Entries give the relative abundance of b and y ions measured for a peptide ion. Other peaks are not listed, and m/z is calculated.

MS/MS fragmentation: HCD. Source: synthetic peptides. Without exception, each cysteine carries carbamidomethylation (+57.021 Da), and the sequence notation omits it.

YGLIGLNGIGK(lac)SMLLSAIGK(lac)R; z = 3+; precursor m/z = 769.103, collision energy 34
175.119	28 "y1"
221.092	14 "b2"
273.174	5 "y4(2+)"
334.176	21 "b3"
375.235	6 "y2"
432.257	46 "y3"
504.282	5 "b5"
545.341	45 "y4"
616.378	37 "y5"
617.366	13 "b6"
703.410	100 "y6"
816.494	71 "y7"
901.514	9 "y16(2+)"
901.514	9 "b9"
929.578	28 "y8"
1060.618	16 "y9"
1147.650	20 "y10"
1158.652	6 "b11"
1245.684	6 "b12"

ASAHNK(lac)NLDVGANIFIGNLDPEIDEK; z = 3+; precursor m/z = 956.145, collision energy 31
147.113	25 "y1"
276.155	15 "y2"
367.172	10 "b4"
391.182	38 "y3"
481.215	3 "b5"
504.266	11 "y4"
512.246	13 "b9(2+)"
561.781	14 "b10(2+)"
590.291	42 "b11(2+)"
621.814	9 "y11(2+)"
625.810	22 "b12(2+)"
633.309	9 "y5"
681.331	6 "b6"
682.831	23 "b13(2+)"
695.348	6 "y12(2+)"
730.362	100 "y6"
739.373	50 "b14(2+)"
751.891	2 "y13(2+)"
795.374	13 "b7"
812.908	2 "b15(2+)"
845.389	55 "y7"
869.450	14 "b16(2+)"
908.458	37 "b8"
958.473	18 "y8"
1011.524	1 "b19(2+)"
1023.485	42 "b9"
1072.516	16 "y9"
1122.554	31 "b10"
1129.537	64 "y10"
1179.575	9 "b11"
1242.621	32 "y11"
1250.612	3 "b12"
1250.632	3 "y22(2+)"
1364.655	25 "b13"
1389.690	15 "y12"
1477.739	4 "b14"
1502.774	4 "y13"
1624.808	1 "b15"
1687.854	1 "y15"

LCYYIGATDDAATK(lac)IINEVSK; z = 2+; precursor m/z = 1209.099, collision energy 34
147.113	31 "y1"
234.145	41 "y2"
333.213	42 "y3"
462.256	19 "y4"
576.299	84 "y5"
689.383	83 "y6"
802.467	43 "y7"
1002.583	19 "y8"
1103.631	29 "y9"
1174.668	24 "y10"
1475.759	21 "y13"
1576.807	27 "y14"
1704.865	100 "y16"
1817.949	20 "y17"

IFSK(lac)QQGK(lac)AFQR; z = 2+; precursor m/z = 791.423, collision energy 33
175.119	100 "y1"
261.160	54 "b2"
303.178	30 "y2"
450.246	42 "y3"
521.283	54 "y4"
721.399	21 "y5"
778.421	86 "y6"
906.479	94 "y7"
1034.538	94 "y8"
1234.654	17 "y9"
1321.686	31 "y10"

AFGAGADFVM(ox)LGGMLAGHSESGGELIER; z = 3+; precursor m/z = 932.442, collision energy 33
175.119	44 "y1"
219.113	45 "b2"
276.134	100 "b3"
304.162	13 "y2"
347.171	8 "b4"
404.193	9 "b5"
417.246	11 "y3"
475.230	7 "b6"
530.330	18 "y4"
590.257	6 "b7"
607.294	19 "y11(2+)"
635.805	10 "y12(2+)"
659.372	3 "y5"
671.323	11 "y13(2+)"
716.394	8 "y6"
727.865	11 "y14(2+)"
737.325	3 "b8"
773.415	15 "y7"
793.386	8 "y15(2+)"
821.896	18 "y16(2+)"
836.394	4 "b9"
850.407	50 "y17(2+)"
860.447	36 "y8"
906.949	35 "y18(2+)"
980.467	39 "y19(2+)"
989.490	28 "y9"
1030.001	24 "y20(2+)"
1076.522	73 "y10"
1096.513	3 "b11"
1103.535	12 "y21(2+)"
1161.049	12 "y22(2+)"
1196.567	8 "y23(2+)"
1213.581	32 "y11"
1225.078	10 "y24(2+)"
1270.602	76 "y12"
1289.107	6 "y26(2+)"
1341.639	63 "y13"
1454.723	28 "y14"
1525.718	4 "b16"
1585.764	6 "y15"
1642.785	13 "y16"
1699.807	33 "y17"
1812.891	9 "y18"
1959.926	3 "y19"

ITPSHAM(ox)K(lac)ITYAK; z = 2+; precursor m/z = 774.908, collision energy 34
147.113	35 "y1"
215.139	14 "b2"
218.150	44 "y2"
381.213	29 "y3"
482.261	23 "y4"
575.800	28 "y9(2+)"
667.842	100 "y11(2+)"
954.471	21 "b8"
1150.593	17 "y9"
1334.677	18 "y11"

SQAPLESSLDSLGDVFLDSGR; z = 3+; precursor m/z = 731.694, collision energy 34
175.119	42 "y1"
216.098	49 "b2"
232.140	4 "y2"
287.135	30 "b3"
319.172	56 "y3"
434.199	31 "y4"
497.272	6 "b5"
547.283	31 "y5"
626.314	12 "b6"
694.352	80 "y6"
793.420	32 "y7"
800.378	10 "b8"
908.447	26 "y8"
965.469	100 "y9"
1078.553	12 "y10"
1115.521	8 "b11"
1165.585	10 "y11"
1280.612	12 "y12"

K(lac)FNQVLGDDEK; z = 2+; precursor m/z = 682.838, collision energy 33
147.113	19 "y1"
276.155	33 "y2"
348.192	41 "b2"
391.182	23 "y3"
462.235	29 "b3"
506.209	14 "y4"
563.231	80 "y5"
590.293	25 "b4"
676.315	100 "y6"
689.362	11 "b5"
775.383	50 "y7"
802.446	2 "b6"
903.442	16 "y8"
1017.485	87 "y9"
1164.553	30 "y10"

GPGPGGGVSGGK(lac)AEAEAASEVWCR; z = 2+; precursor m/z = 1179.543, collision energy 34
175.119	79 "y1"
212.103	81 "b3"
423.199	39 "b6"
1102.505	100 "y22(2+)"
1178.526	49 "y10"
1635.743	57 "y14"
1692.765	56 "y15"

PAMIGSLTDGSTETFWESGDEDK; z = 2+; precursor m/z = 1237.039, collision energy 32
147.113	21 "y1"
169.097	49 "b2"
262.140	8 "y2"
300.138	100 "b3"
391.182	7 "y3"
413.222	34 "b4"
470.243	16 "b5"
557.275	14 "b6"
563.231	21 "y5"
650.263	28 "y6"
670.359	4 "b7"
771.407	2 "b8"
779.305	21 "y7"
886.434	13 "b9"
943.455	5 "b10"
965.385	33 "y8"
1002.421	1 "y18(2+)"
1030.487	5 "b11"
1087.474	2 "y20(2+)"
1112.453	15 "y9"
1213.501	12 "y10"
1260.578	2 "b13"
1530.623	1 "y13"
1587.645	5 "y14"
1702.672	4 "y15"
1803.719	9 "y16"

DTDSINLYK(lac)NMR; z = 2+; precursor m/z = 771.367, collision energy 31
175.119	78 "y1"
217.082	29 "b2"
306.159	33 "y2"
332.109	13 "b3"
419.141	27 "b4"
420.202	13 "y3"
532.225	1 "b5"
620.318	26 "y4"
646.268	2 "b6"
759.352	3 "b7"
783.382	54 "y5"
896.466	24 "y6"
1010.509	100 "y7"
1123.593	7 "y8"
1210.625	7 "y9"
1325.652	6 "y10"

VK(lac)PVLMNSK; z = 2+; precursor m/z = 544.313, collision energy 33
147.113	12 "y1"
234.145	6 "y2"
300.192	24 "b2"
348.188	13 "y3"
394.720	12 "y7(2+)"
397.245	2 "b3"
471.260	24 "b8(2+)"
479.228	17 "y4"
494.778	8 "y8(2+)"
592.312	22 "y5"
691.381	9 "y6"
788.433	100 "y7"

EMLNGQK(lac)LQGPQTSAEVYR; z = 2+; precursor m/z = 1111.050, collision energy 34
175.119	52 "y1"
261.090	25 "b2"
338.182	33 "y2"
374.174	12 "b3"
437.251	31 "y3"
566.293	18 "y4"
724.362	17 "y6"
825.410	17 "y7"
1050.521	38 "y9"
1107.543	100 "y10"
1235.601	46 "y11"
1348.686	51 "y12"
1548.802	14 "y13"